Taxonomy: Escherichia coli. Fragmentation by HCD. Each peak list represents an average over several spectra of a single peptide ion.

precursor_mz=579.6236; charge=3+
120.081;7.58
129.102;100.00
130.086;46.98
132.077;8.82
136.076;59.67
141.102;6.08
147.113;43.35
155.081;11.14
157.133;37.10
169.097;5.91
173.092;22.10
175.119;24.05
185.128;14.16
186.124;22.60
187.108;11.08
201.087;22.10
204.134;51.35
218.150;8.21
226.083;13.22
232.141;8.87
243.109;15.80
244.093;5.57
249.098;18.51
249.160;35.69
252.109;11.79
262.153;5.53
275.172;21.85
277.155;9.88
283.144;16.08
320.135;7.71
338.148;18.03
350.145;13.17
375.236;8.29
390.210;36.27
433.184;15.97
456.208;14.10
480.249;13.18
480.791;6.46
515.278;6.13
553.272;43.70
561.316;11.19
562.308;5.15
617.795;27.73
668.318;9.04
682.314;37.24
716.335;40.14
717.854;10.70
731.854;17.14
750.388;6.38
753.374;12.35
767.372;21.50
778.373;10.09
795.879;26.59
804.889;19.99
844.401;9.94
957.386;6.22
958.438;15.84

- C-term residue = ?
  Lysine, symbol K.

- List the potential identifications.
    YLSERENRADEVAGK, 0.99

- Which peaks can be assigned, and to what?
  * 129.102 = y1-H2O+
* 136.076 = imm. Y
* 204.134 = y2+
* 130.086 = y1-NH3+
* 147.113 = y1+
* 682.314 = b11++
* 249.160 = a2+
* 617.795 = b10++
* 795.879 = b14++
* 186.124 = y2-H2O+
* 275.172 = y3+
* 767.372 = b13++
* 731.854 = b12++
* 480.249 = y9++
* 187.108 = y2-NH3+
* 778.373 = b6+
* 277.155 = b2+
* 750.388 = a6+

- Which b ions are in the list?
  b2, b6, b10, b11, b12, b13 and b14.

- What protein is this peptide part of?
  N-acetylmuramoyl-L-alanine amidase AmiA (amiA, P36548), residues 162 to 176.

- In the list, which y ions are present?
  y1, y2, y3 and y9.